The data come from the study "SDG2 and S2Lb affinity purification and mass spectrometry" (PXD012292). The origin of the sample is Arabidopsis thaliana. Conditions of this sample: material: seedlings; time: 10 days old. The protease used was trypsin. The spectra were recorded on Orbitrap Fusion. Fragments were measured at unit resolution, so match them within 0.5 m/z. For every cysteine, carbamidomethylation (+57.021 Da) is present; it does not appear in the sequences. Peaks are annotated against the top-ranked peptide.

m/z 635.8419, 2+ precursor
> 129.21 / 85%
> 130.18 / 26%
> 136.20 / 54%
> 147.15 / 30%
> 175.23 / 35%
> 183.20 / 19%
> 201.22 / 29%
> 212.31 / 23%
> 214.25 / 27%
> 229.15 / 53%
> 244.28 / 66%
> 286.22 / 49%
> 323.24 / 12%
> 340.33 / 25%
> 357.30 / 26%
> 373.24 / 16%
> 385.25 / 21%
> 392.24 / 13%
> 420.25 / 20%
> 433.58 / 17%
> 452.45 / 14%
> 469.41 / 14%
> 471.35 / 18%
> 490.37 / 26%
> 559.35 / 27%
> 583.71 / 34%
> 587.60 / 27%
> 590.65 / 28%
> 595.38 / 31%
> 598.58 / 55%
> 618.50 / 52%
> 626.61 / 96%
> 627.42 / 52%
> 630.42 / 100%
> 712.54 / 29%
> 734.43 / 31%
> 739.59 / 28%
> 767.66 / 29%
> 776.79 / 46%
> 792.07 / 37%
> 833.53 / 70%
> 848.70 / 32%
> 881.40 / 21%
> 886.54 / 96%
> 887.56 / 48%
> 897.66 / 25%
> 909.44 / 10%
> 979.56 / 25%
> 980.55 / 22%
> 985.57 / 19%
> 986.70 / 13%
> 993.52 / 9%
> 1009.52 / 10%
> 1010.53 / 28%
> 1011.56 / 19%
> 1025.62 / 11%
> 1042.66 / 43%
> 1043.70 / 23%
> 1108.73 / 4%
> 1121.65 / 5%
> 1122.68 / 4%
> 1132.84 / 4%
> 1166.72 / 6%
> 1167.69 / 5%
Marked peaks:
y8	886.54
precursor-H2O^2	626.61
y1-H2O	129.21
y2	244.28
b2	229.15
b3	286.22
y8 M+1	887.56
y10	1042.66
y1	147.15
a2	201.22
b10-NH3	1010.53
y3	357.30
y3-NH3	340.33
y10 M+1	1043.70
b4	385.25
b10-NH3 M+1	1011.56
y9	985.57
y4	471.35
b5-NH3	469.41
y9 M+1	986.70
y10-NH3	1025.62
b10-H2O	1009.52
Top candidate: NNGVTNSINLPK
How sure: 99%
PTMs: none | Elemental formula: C53H91N17O19 | Calculated monoisotopic mass: 1269.6677 Da | Intensity explained: 42% | Cleavages seen: 7 of 11 | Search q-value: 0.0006 | Measured neutral mass: 1269.669 Da